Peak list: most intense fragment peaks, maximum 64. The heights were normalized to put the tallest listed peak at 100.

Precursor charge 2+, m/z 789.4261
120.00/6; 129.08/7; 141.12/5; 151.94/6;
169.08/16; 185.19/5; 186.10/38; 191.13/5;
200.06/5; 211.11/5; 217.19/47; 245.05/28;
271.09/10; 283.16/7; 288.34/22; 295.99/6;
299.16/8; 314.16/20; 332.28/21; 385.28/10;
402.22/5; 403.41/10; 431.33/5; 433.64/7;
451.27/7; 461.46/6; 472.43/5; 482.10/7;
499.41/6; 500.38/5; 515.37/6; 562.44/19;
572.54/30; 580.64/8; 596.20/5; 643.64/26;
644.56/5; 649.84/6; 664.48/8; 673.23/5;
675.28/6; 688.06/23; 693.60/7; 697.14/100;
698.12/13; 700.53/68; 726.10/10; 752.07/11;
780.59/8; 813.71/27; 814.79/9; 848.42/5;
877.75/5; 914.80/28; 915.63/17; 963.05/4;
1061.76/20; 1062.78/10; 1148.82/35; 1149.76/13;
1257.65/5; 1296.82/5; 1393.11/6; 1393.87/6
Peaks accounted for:
m/z 288.34: y(2)+
m/z 515.37: y(4)+
m/z 572.54: y(5)+
m/z 643.64: y(6)+
m/z 700.53: y(7)+
m/z 813.71: y(8)+
m/z 914.80: y(9)+
m/z 1061.76: y(10)+
m/z 1148.82: y(11)+
m/z 697.14: y(13)++
m/z 186.10: b(2)+
m/z 283.16: b(3)+
m/z 664.48: b(6)+
m/z 688.06: y(13)-H2O++
m/z 752.07: y(14)-H2O++
m/z 169.08: b(2)-NH3+
m/z 499.41: b(5)-H2O+
m/z 780.59: precursor-H2O++
m/z 644.56: y(6)+ isotope
m/z 814.79: y(8)+ isotope
m/z 915.63: y(9)+ isotope
m/z 1062.78: y(10)+ isotope
m/z 1149.76: y(11)+ isotope
Putative IDs:
#1 GQPFSFTIGAGQVIR (0.99)
Formula: C72H112N20O20
Calculated mass: 1576.8362 Da
Error: +0.9 ppm
Matched intensity: 59%
Order not shown by the fragments: G1-Q2, Q12-V13, I14-R15

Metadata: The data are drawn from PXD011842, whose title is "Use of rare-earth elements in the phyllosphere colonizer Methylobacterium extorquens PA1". Biological source: Methylorubrum extorquens PA1. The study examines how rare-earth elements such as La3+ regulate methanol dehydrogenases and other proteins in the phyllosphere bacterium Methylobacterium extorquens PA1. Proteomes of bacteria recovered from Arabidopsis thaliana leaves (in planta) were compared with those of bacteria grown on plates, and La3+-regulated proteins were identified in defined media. Recorded for this sample: strain: PA1; material: bacterial cells. Digest: trypsin. Mass spectrometer Orbitrap Fusion, fragmentation HCD. MS2 resolution: low (0.5 m/z tolerance).